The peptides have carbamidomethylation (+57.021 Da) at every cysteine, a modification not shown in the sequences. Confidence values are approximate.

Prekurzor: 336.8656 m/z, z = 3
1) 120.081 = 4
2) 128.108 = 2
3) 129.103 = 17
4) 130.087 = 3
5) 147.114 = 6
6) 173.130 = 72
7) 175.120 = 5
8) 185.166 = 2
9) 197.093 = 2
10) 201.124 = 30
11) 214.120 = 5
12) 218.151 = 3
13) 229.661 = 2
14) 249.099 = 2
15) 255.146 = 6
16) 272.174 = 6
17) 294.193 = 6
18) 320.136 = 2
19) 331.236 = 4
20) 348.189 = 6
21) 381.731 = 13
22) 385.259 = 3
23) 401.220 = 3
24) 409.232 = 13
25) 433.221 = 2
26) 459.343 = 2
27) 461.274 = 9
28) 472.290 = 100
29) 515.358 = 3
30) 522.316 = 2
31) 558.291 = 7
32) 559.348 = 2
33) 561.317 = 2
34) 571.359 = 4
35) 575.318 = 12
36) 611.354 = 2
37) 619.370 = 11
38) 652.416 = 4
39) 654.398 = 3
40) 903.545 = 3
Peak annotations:
  201.124 a(2)
  129.103 y(1)-H2O
  147.114 y(1)
  652.416 y(6)
  331.236 y(3)
  515.358 y(5)
  218.151 y(2)
  130.087 y(1)-NH3
Candidate sequences:
  DIQHAILAK | 0.90
Mass error: -1.4 ppm; Bonds covered: 5 of 8; Protein match: 17-beta-hydroxysteroid dehydrogenase type 2 (HSD17B2, P37059); Protein positions: 324-332; Protein's organism: Homo sapiens; Measured neutral mass: 1007.575 Da

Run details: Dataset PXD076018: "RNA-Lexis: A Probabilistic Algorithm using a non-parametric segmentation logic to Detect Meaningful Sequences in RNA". The biological material was derived from Homo sapiens. Proteins were cut into peptides with trypsin. The experiment used Orbitrap Exploris 480 as its mass spectrometer. Charge deconvolution was applied to those fragments whose charge was readable.